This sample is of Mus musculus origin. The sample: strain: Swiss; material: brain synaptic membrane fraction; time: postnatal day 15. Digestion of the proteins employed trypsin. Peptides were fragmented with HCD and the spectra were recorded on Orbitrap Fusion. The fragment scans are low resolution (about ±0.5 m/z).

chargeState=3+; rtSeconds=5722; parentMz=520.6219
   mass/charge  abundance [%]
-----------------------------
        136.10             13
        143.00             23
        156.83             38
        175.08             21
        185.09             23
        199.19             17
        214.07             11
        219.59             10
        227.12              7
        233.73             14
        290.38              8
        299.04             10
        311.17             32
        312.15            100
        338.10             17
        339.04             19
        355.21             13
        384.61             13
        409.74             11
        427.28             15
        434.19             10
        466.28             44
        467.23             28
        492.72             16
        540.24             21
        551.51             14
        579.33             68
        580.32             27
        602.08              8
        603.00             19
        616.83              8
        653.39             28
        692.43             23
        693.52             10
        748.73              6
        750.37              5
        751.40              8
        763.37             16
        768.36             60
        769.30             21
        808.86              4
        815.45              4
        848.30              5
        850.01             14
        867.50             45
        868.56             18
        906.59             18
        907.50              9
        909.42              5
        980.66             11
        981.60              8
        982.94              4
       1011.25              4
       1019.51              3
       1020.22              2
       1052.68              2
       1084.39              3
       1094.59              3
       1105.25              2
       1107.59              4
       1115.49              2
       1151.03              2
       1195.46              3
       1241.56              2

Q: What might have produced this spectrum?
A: [-17.0265]-QGGIQLLVDLLDHR
Probability correct: 0.99
Not ruled out: none

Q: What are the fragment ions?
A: 156.83 y2(2+), 175.08 y1, 214.07 y3(2+), 311.17 a4, 312.15 y2, 338.10 b7-H2O(2+), 339.04 b4, 384.61 y6(2+), 427.28 y3, 434.19 y7(2+), 540.24 y4, 653.39 y5, 750.37 y6-H2O, 751.40 y6-NH3, 768.36 y6, 769.30 y6 isotope, 867.50 y7, 868.56 y7 isotope, 980.66 y8, 981.60 y8 isotope

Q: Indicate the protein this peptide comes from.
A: Catenin delta-2 (Ctnnd2, O35927), residues 588 to 601.

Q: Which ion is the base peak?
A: The ion observed at m/z 312.15 is y2. It represents the last 2 residues (HR), charge 1+.

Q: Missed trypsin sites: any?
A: Zero.

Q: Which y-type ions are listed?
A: y1, y2, y3, y4, y5, y6, y7 and y8.